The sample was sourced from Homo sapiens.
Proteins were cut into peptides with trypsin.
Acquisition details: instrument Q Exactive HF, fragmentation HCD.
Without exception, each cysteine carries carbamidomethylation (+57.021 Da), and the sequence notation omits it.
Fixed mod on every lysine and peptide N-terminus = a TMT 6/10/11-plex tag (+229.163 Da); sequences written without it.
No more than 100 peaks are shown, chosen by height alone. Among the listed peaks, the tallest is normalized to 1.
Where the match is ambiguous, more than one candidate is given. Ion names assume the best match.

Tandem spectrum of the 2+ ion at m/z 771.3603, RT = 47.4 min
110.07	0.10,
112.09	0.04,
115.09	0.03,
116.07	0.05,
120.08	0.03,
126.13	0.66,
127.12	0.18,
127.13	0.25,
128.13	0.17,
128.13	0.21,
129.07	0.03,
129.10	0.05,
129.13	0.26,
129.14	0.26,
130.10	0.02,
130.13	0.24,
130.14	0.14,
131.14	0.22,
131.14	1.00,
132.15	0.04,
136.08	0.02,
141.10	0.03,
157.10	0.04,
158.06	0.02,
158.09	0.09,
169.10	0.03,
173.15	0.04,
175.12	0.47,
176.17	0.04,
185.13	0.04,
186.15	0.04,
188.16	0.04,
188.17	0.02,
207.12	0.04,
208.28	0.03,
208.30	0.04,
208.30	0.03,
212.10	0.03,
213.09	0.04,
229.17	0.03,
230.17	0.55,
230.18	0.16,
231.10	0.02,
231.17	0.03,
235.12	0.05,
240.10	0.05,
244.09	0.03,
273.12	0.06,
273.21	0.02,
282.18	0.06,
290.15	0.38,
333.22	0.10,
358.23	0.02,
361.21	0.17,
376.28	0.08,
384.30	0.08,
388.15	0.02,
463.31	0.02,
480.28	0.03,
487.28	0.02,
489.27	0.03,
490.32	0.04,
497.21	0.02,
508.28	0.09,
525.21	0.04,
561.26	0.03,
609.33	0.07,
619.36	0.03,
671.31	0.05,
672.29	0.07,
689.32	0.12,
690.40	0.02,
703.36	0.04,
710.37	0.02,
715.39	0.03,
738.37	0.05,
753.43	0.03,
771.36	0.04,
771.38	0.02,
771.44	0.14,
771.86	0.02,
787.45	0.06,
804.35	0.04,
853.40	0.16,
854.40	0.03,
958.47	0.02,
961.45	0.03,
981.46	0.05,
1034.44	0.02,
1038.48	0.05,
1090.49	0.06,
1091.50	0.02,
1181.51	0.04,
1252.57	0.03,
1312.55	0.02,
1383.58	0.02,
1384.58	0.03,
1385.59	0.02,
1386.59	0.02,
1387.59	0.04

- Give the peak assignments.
  y1 175.12
y2 290.15
y5 561.26
y6 689.32
y7 804.35
y9 1034.44
y10 1181.51
b1 361.21
b2 508.28
b3 609.33
b4 738.37
b5 853.40
b6 981.46
b7 1038.48
b9 1252.57
y1-NH3 158.09
y2-NH3 273.12
y3-NH3 388.15
y6-H2O 671.31
y6-NH3 672.29
a1 333.22
a2 480.28
a4 710.37
prec^2 771.36
internal GV-CO 129.10
internal GV 157.10
internal TE-H2O 213.09
internal TE 231.10
internal DQ 244.09
imm R-NH3 112.09
imm F 120.08
whole tag 230.17
reporter ion 126.13
reporter ion 127.12
reporter ion 127.13
reporter ion 128.13
reporter ion 128.13
reporter ion 129.13
reporter ion 129.14
reporter ion 130.13
reporter ion 130.14
reporter ion 131.14
reporter ion 131.14
reporter ion 13C 132.15
whole tag 13C 231.17
prec^2 13C 771.86
b5 13C 854.40

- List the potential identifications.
  MFTEDQGVDDR
Confidence: 99%

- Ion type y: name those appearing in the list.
  y1, y2, y5, y6, y7, y9 and y10.

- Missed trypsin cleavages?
  The peptide contains none.

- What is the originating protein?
  Nuclear autoantigen Sp-100 (SP100, P23497), residues 37 to 47.

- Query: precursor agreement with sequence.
  The calculated value is m/z 771.3588, and the resulting error is +1.9 ppm.